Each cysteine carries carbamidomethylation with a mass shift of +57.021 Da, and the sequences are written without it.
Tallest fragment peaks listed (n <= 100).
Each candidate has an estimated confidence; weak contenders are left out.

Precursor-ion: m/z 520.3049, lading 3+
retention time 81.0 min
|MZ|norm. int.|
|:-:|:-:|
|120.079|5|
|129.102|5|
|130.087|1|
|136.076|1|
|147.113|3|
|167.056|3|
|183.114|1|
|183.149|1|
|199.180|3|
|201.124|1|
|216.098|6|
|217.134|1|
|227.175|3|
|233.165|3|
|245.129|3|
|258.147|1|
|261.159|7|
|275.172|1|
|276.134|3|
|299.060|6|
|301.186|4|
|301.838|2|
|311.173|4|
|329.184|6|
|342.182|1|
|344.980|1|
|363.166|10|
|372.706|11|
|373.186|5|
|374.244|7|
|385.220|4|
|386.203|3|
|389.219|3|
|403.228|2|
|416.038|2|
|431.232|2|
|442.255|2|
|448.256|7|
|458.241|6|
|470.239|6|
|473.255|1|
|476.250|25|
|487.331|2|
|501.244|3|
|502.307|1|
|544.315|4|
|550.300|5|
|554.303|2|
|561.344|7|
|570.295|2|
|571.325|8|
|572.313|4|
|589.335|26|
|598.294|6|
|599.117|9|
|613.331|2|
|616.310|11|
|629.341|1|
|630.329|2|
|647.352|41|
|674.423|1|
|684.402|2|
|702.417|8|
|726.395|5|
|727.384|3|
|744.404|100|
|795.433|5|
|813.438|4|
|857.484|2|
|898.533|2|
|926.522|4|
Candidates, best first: {"ISQFIIIPPFQQK": "99%"}
Monoisotopic mass: 1557.8919 Da | Error: +0.6 ppm | Matched intensity: 84% | Backbone bonds with an ion: 11 of 12 | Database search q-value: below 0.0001 | Precursor neutral mass: 1557.893 Da | Order not shown by the fragments: I1-S2
Peak assignments: 147.113 -> y1; 275.172 -> y2; 403.228 -> y3; 550.300 -> y4; 647.352 -> y5; 744.404 -> y6; 372.706 -> y6^2; 857.484 -> y7; 201.124 -> b2; 329.184 -> b3; 476.250 -> b4; 589.335 -> b5; 702.417 -> b6; 129.102 -> y1-H2O; 130.087 -> y1-NH3; 258.147 -> y2-NH3; 385.220 -> y3-H2O; 386.203 -> y3-NH3; 630.329 -> y5-NH3; 727.384 -> y6-NH3; 183.114 -> b2-H2O; 311.173 -> b3-H2O; 458.241 -> b4-H2O; 571.325 -> b5-H2O; 572.313 -> b5-NH3; 684.402 -> b6-H2O; 301.186 -> a3; 448.256 -> a4; 561.344 -> a5; 674.423 -> a6; 199.180 -> int. II-CO; 216.098 -> int. SQ; 217.134 -> int. PF-CO; 227.175 -> int. II; 233.165 -> int. FI-CO; 245.129 -> int. PF; 261.159 -> int. FI; 276.134 -> int. QF; 342.182 -> int. PPF; 363.166 -> int. SQF; 373.186 -> int. PFQ; 374.244 -> int. FII; 389.219 -> int. QFI; 470.239 -> int. PPFQ; 487.331 -> int. FIII; 501.244 -> int. PFQQ; 598.294 -> int. PPFQQ; 120.079 -> Imm-F

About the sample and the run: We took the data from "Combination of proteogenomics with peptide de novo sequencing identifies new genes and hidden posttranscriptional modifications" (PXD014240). Taxonomy: Sordaria macrospora. Recorded for this sample: strain: R19027 (wild type); genotype: wild type; genome: PRJNA391581; material: mycelium; time: 7 days; medium: BMM liquid medium; method: trypsin digestion, pH 8. Peptides were produced with trypsin as the protease.